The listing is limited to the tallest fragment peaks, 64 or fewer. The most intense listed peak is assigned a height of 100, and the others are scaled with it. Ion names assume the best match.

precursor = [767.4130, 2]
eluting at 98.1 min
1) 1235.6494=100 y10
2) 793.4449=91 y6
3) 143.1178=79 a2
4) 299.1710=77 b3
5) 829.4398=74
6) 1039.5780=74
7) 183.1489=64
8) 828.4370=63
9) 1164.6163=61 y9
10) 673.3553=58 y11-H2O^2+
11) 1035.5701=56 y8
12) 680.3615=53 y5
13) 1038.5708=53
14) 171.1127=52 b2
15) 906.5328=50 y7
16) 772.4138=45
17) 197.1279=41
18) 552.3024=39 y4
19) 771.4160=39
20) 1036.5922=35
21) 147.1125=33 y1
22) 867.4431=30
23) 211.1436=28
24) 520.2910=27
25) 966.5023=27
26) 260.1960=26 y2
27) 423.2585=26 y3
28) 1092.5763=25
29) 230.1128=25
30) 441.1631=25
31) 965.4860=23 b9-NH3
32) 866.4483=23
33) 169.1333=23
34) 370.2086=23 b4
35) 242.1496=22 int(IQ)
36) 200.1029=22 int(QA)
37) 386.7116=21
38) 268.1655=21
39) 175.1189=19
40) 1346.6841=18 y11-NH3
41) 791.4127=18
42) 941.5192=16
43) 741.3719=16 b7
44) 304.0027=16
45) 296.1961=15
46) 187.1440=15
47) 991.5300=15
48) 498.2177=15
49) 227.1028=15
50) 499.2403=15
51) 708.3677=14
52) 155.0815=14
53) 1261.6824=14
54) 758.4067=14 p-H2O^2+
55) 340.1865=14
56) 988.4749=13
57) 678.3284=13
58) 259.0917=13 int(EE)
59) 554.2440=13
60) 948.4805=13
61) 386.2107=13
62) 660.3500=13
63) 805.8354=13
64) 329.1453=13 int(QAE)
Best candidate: GIQAEEILQEYLK
Conf.: very strong
Close rivals: none
Modifications: none
Monoisotopic mass: 1532.8086 Da
Matched intensity: 47%
Backbone bonds with an ion: 11 of 12
Observed mass: 1532.811 Da

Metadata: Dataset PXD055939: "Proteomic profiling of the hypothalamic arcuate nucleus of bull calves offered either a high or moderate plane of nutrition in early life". Derived from Bos taurus. Recorded for this sample: material: hypothalamic arcuate nucleus. The digest was prepared with trypsin. Instrument: Q Exactive HF (fragmentation by HCD).